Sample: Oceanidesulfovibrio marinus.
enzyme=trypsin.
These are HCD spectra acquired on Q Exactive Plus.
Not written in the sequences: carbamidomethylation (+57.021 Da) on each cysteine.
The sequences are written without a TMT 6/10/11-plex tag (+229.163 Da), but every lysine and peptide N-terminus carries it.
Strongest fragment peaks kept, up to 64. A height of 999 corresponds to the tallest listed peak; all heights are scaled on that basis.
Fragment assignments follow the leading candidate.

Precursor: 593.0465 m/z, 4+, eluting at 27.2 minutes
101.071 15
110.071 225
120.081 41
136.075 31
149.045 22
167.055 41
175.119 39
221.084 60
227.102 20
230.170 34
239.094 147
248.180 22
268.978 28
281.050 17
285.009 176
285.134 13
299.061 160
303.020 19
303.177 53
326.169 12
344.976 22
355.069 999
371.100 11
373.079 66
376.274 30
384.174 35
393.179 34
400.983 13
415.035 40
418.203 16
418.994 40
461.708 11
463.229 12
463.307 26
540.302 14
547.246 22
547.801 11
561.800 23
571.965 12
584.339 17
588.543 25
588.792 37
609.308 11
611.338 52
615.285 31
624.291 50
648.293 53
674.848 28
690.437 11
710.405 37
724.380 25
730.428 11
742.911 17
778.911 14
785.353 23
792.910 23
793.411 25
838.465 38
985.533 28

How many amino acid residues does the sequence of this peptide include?
18 residues.

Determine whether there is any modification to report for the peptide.
Nope.

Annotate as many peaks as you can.
175.12,y1 +R
303.18,y3 +GA
418.20,y4 +D
547.25,y5 +E
648.29,y6 +T
785.35,y7 +H
393.18,y7 2+
461.71,y8 2+ +H
384.17,y10 3+ +EV
624.29,y11 2+ +P
540.30,b2 +FY
611.34,b3 +A
710.41,b4 +V
838.47,b5 +Q
985.53,b6 +F
561.80,b7 2+ +H
674.85,b9 2+ +PE
724.38,b10 2+ +V
792.91,b11 2+ +H
615.29,y11-H2O 2+
588.54,prec-H2O 4+
588.79,prec-NH3 4+
326.17,int. PEV
463.23,int. HPEV
101.07,immonium Q
110.07,immonium H
120.08,immonium F
136.08,immonium Y
230.17,tag ion
793.41,b11 2+ M+1

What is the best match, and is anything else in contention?
FYAVQFHPEVHHTEDGAR
Chance of being right: 99%

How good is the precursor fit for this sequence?
The deviation from the calculated m/z of 593.0461 is +0.7 ppm.

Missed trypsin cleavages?
No.

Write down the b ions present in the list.
b2, b3, b4, b5, b6, b7, b9, b10 and b11.